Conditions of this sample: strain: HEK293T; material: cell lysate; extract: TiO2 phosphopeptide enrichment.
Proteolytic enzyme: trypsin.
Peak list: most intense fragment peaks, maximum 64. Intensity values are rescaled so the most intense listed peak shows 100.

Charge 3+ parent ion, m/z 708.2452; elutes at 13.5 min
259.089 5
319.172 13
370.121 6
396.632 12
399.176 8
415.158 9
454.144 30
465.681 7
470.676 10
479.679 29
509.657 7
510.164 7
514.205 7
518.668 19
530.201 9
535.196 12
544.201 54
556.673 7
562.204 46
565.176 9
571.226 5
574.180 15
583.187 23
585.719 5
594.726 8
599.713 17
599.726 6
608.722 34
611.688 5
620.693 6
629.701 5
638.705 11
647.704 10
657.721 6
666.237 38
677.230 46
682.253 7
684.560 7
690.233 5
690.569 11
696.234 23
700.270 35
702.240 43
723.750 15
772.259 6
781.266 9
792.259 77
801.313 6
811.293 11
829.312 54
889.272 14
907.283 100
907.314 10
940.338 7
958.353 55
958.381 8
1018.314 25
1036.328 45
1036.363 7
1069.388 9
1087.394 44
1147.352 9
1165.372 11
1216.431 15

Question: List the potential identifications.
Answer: FNHDGEEEEEDDDY[Phospho]GSR
Chance of being right: 0.99

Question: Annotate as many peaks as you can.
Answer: 907.283 y7, 792.259 y6, 958.353 b8, 829.312 b7, 544.201 b9²⁺, 562.204 y4, 677.230 y5, 1036.328 y8, 1087.394 b9, 702.240 precursor-H2O³⁺, 666.237 b11²⁺, 700.270 b6, 608.722 b10²⁺, 454.144 y7²⁺, 479.679 b8²⁺, 1018.314 y8-H2O, 583.187 y9²⁺, 518.668 y8²⁺, 599.713 b10-H2O²⁺, 723.750 b12²⁺, 574.180 y9-H2O²⁺, 1216.431 b10, 889.272 y7-H2O, 319.172 y3, 535.196 b9-H2O²⁺, 396.632 y6²⁺, 811.293 b7-H2O, 638.705 y10-H2O²⁺, 1165.372 y9, 647.704 y10²⁺, 470.676 b8-H2O²⁺, 1147.352 y9-H2O, 781.266 b13²⁺, 1069.388 b9-H2O, 415.158 b7²⁺, 399.176 b3, 514.205 b4, 510.164 y8-H2O²⁺ iso1, 940.338 b8-H2O, 509.657 y8-H2O²⁺, 682.253 b6-H2O, 772.259 b13-H2O²⁺, 801.313 a7, 657.721 b11-NH3²⁺, 571.226 b5

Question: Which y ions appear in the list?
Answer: y3, y4, y5, y6, y7, y8, y9 and y10.

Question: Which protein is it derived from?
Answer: Zinc finger CCCH domain-containing protein 14 (ZC3H14, Q6PJT7), residues 308 to 324.